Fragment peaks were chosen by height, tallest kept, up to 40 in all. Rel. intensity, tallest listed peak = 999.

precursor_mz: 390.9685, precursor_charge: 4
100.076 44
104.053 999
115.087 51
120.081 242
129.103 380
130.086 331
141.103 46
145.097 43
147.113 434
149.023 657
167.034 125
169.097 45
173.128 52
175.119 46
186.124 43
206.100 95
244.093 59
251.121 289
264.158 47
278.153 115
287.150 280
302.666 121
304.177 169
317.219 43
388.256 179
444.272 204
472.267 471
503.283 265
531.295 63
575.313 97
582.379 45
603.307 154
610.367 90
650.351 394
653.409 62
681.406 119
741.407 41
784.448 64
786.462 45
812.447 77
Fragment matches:
  147.11 y1
  278.15 y2
  531.30 y5
  786.46 y7
  304.18 b2
  472.27 b4
  603.31 b5
  129.10 y1-H2O
  130.09 y1-NH3
  287.15 b2-NH3
  444.27 a4
  575.31 a5
  141.10 int(PA-CO)
  169.10 int(PA)
  104.05 M immonium
  120.08 F immonium
Likeliest peptide: FRPAMATVRPGVMK
Assignment confidence: very high
Intensity explained: 57%
Cleavages seen: 7 of 13
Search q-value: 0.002
Measured neutral mass: 1559.845 Da
Order not shown by the fragments: F1-R2, P3-A4, A6-T7, V8-R9, P10-V12

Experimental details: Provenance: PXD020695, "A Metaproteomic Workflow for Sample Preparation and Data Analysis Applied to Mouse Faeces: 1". Protease used: trypsin. MS2 spectra: HCD, acquired on Q Exactive HF.